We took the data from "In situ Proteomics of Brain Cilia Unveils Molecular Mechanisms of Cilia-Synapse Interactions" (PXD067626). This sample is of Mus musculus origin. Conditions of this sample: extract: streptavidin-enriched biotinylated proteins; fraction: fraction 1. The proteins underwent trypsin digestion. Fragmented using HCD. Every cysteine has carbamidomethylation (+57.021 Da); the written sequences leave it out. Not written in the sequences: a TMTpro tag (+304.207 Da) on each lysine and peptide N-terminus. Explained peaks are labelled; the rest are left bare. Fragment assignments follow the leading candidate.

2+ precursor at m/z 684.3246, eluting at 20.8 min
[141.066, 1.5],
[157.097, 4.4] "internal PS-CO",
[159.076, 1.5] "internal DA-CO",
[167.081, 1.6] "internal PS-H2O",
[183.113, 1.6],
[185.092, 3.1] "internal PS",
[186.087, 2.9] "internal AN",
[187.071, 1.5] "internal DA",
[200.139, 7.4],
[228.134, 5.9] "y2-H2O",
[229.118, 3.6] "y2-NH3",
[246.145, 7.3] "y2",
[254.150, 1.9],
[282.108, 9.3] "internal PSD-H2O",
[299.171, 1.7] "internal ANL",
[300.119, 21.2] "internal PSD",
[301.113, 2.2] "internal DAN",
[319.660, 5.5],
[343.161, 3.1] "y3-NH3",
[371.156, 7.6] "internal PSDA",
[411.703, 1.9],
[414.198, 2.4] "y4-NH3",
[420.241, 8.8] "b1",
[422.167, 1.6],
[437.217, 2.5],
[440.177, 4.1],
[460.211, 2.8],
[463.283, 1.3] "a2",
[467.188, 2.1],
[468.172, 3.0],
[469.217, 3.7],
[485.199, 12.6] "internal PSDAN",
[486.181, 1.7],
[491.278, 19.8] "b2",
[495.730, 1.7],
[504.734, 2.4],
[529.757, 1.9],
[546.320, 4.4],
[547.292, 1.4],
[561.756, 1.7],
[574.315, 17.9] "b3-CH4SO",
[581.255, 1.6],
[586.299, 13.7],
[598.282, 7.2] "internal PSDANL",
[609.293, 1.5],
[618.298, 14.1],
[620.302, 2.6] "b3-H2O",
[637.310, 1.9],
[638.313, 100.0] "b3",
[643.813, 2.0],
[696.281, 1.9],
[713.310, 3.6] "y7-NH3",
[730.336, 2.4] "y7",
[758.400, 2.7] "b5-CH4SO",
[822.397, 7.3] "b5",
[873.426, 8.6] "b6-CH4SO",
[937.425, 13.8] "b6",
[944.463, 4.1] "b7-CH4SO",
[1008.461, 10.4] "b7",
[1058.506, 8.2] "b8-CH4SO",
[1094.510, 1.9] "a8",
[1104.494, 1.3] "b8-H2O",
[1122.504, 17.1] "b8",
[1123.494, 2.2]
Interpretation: DAM[Oxidation]PSDANLN
Posterior probability: 99%
Competing matches: none in contention
PTMs: oxidation on M3; Monoisotopic mass: 1366.6359 Da; Mass error: -0.9 ppm; Share of listed intensity explained: 78%; From protein: Protein phosphatase 3 catalytic subunit alpha (Ppp3ca, P63328); Protein positions: 488-497; Protein's organism: Mus musculus; Precursor neutral mass: 1366.635 Da; Peptide ends: one end was not made by the enzyme